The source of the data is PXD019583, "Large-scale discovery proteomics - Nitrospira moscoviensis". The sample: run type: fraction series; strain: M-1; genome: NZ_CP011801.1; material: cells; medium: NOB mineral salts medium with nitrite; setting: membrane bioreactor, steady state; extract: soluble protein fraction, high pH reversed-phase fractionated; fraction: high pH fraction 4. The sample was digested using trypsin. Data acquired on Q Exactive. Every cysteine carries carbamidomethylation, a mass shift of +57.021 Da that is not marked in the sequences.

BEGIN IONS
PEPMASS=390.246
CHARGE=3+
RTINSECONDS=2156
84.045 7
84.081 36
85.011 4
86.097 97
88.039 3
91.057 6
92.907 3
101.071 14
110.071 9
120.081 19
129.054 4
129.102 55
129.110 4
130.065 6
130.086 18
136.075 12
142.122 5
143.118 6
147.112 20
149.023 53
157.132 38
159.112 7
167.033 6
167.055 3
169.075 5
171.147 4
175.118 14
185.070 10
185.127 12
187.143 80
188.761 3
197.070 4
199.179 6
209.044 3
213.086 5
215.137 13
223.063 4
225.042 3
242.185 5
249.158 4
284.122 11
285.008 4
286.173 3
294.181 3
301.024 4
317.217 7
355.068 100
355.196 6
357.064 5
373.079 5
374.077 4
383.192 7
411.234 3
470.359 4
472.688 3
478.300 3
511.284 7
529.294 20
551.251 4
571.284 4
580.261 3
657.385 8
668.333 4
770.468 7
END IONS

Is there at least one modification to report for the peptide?
Modifications to report: none.

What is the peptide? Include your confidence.
TLAIIKPDAVK
How sure: firm
Alternatives: none

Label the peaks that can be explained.
  84.081 imm. K-NH3
  86.097 imm. L/I
  88.039 imm. D
  129.102 y1-H2O
  130.086 y1-NH3
  147.112 y1
  159.112 y3++
  187.143 a2
  215.137 b2
  284.122 int. PDA
  286.173 b3
  317.217 y3
  383.192 int. PDAV
  511.284 y5-H2O
  529.294 y5
  657.385 y6
  770.468 y7

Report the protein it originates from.
Nucleoside diphosphate kinase (ndk, A0A0K2GCA5), residues 5 to 15.

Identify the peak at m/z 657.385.
m/z 657.385 is assigned as y6, that is, the last 6 residues (KPDAVK), charge 1+.

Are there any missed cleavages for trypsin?
None.